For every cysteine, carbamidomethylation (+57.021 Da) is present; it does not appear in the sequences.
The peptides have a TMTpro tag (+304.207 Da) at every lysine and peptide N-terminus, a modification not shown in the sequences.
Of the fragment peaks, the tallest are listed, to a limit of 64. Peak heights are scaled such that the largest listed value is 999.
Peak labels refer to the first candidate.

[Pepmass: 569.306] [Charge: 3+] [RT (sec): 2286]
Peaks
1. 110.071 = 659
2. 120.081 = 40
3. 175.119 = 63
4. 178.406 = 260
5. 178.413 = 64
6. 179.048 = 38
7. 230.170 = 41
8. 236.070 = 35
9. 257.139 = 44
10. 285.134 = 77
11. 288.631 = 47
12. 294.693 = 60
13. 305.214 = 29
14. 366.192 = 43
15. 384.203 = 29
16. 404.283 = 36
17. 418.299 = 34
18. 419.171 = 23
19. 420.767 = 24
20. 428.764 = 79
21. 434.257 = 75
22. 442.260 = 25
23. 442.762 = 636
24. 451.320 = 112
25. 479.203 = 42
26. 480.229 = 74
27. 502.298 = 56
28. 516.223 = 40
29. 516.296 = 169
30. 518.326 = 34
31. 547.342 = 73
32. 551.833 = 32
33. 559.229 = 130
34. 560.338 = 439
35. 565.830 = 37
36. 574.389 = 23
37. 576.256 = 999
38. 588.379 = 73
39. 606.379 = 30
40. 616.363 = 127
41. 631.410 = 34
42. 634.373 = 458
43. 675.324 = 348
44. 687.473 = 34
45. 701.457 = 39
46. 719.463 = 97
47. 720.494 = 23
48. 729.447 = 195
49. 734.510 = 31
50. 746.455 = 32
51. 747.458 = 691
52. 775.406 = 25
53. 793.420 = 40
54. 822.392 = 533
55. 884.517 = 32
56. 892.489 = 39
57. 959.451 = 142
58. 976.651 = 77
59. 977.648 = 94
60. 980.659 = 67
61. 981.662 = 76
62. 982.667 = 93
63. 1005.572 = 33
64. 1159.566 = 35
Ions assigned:
| m/z | ion |
|---|---|
| 175.12 | y1 +R |
| 479.20 | y4 +GSC |
| 576.26 | y5 +P |
| 288.63 | y5(2+) |
| 675.32 | y6 +V |
| 822.39 | y7 +F |
| 959.45 | y8 +H |
| 480.23 | y8(2+) |
| 1159.57 | y10 +SI |
| 434.26 | b1 +E |
| 547.34 | b2 +L |
| 634.37 | b3 +S |
| 747.46 | b4 +I |
| 884.52 | b5 +H |
| 442.76 | b5(2+) |
| 516.30 | b6(2+) +F |
| 565.83 | b7(2+) +V |
| 559.23 | y5-NH3 |
| 616.36 | b3-H2O |
| 729.45 | b4-H2O |
| 606.38 | a3 |
| 719.46 | a4 |
| 257.14 | HF-CO internal |
| 285.13 | HF internal |
| 384.20 | HFV internal |
| 110.07 | H immonium |
| 120.08 | F immonium |
| 305.21 | intact tag |
Leading candidate: ELSIHFVPGSCR (very high)
Theoretical neutral mass: 1704.8942 Da | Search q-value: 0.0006 | From protein: Methionine adenosyltransferase 2 subunit beta (MAT2B, Q9NZL9) | Neutral mass: 1704.896 Da

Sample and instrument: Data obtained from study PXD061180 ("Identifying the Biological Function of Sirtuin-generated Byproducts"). Sample: Homo sapiens. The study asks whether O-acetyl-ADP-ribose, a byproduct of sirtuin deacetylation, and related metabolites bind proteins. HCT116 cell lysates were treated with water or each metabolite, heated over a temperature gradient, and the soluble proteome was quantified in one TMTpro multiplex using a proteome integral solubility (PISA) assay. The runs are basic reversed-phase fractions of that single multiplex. Sample details: strain: HCT116; material: cell lysate; extract: soluble fraction after 48-58 °C heat gradient; multiplexed treatments: water control, O-acetyl-ADP-ribose, ADP-ribose, nicotinamide, NAD, AMP (1 mM each). Digestion protease: trypsin. Spectra were recorded on Orbitrap Fusion Lumos using HCD fragmentation.